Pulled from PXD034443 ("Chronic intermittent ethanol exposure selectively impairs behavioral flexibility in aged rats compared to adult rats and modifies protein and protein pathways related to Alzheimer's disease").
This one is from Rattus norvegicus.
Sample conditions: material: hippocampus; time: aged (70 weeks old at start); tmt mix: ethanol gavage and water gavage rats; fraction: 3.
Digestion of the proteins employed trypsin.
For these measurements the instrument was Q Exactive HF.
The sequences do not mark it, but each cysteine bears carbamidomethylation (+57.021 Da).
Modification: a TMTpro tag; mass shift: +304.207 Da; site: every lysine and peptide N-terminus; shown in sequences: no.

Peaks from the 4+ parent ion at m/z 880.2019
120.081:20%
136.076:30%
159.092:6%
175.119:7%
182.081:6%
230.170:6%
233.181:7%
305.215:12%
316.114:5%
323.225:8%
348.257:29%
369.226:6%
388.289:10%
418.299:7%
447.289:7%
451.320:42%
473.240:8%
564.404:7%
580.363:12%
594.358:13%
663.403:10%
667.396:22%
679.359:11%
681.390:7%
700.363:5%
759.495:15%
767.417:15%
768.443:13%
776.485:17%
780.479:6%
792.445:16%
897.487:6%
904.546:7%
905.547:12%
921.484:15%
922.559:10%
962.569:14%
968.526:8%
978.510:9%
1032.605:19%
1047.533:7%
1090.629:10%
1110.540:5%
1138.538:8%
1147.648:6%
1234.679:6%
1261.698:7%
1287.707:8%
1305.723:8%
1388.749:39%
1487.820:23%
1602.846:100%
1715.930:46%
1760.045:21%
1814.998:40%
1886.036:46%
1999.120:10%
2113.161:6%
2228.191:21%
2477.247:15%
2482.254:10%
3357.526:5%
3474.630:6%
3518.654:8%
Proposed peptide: AAFSCDKVDIVAINDPFIDLNYM[Oxidation]VY
Probability: 90%
Alternative assignments: AAFSCDKVDIVAINDP[Oxidation]FIDLNYMVY, probability 5%
Same sequence; the site is what is uncertain.
Modifications: oxidation on M23; Molecular formula: C148[13C]14H247N31[15N]4O47S2; Error: -0.6 ppm; Precursor neutral mass: 3516.778 Da; Specificity: one end was not made by the enzyme; Order not fixed by the main ion series: A1-A2, C5-K7, P16-V24
Fragment matches (first sequence): 1602.846 b9, 1715.930 b10, 1886.036 b12, 1814.998 b11, 1388.749 b7, 136.076 Imm-Y, 348.257 a1, 1487.820 b8, 2228.191 b15, 120.081 Imm-F, 594.358 b3, 305.215 cleaved tag, 1999.120 b13, 473.240 internal DPFI, 681.390 b4, 447.289 b2, 2113.161 b14, 182.081 y1, 700.363 internal PFIDLN